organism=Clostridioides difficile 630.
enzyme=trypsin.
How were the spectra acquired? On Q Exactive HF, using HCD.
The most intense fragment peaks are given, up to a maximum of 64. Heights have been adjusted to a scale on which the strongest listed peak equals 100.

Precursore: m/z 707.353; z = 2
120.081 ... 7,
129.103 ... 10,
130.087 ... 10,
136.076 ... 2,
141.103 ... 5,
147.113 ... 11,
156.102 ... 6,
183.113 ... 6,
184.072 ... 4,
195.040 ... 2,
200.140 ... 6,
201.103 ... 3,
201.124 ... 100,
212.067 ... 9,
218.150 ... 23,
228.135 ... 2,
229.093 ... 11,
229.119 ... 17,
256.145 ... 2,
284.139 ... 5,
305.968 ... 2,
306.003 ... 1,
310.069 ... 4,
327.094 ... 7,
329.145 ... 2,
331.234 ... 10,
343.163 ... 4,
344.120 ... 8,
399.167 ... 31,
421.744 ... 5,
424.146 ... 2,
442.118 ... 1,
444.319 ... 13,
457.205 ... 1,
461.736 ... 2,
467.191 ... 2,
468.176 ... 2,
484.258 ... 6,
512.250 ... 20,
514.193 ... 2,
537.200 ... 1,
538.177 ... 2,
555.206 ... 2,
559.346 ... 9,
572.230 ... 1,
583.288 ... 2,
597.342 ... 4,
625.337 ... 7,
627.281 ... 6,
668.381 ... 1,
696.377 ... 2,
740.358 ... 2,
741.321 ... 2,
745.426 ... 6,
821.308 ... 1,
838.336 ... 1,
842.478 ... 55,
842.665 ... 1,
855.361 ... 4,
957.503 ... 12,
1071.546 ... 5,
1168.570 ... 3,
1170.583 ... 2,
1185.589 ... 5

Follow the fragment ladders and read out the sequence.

Given a precursor m/z of 707.353 and a charge of 2+, the neutral mass equals 1412.691 Da.

y ions in order from the C-terminus, measured from water plus a proton (19.018):
y1 147.113: +128.095 = K
y2 218.150: +71.037 = A
y3 331.234: +113.084 = L/I
y4 444.319: +113.085 = L/I
y5 559.346: +115.027 = D
y6 745.426: +186.080 = W
y7 842.478: +97.052 = P
y8 957.503: +115.025 = D
y9 1071.546: +114.043 = N
y10 1185.589: +114.043 = N
MH+ exceeds the last y ion by 228.11, corresponding to a gap that may be D + L/I, or E + V, or M + P (this step gives no order)

b series, N-terminal end first, starting from the mass of a proton (1.007):
b2 229.119: +228.112 = a gap that may be D + L/I, or E + V, or M + P (this step gives no order)
b3 343.163: +114.044 = N
b4 457.205: +114.042 = N
b5 572.230: +115.025 = D
b7 855.361: +283.131 = a gap that may be P + W (this step gives no order)

What the steps support is [228.112]NNDPWDLLAK; they leave the rest open. L stands for leucine or isoleucine, which have the same mass.

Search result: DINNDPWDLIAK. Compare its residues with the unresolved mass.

228.112: DI, 228.111 by calculation
The whole peptide comes to 1412.694 Da, against 1412.691 measured.

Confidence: very high, 99%
Peak identities:
y1 +K	147.113
y2 +A	218.150
y3 +I	331.234
y4 +L	444.319
y5 +D	559.346
y6 +W	745.426
y7 +P	842.478
y7 2+	421.744
y8 +D	957.503
y9 +N	1071.546
y10 +N	1185.589
b2 +DI	229.119
b3 +N	343.163
b4 +N	457.205
b5 +D	572.230
b7 +PW	855.361
y1-H2O	129.103
y1-NH3	130.087
y2-H2O	200.140
y10-NH3	1168.570
b5-NH3	555.206
b7-NH3	838.336
a2	201.124
int IN	228.135
int NN	229.093
int PW-CO	256.145
int PW	284.139
int NND	344.120
int DPW	399.167
int PWDL	512.250
int DPWD	514.193
int PWDLI	625.337
int PWDLIA	696.377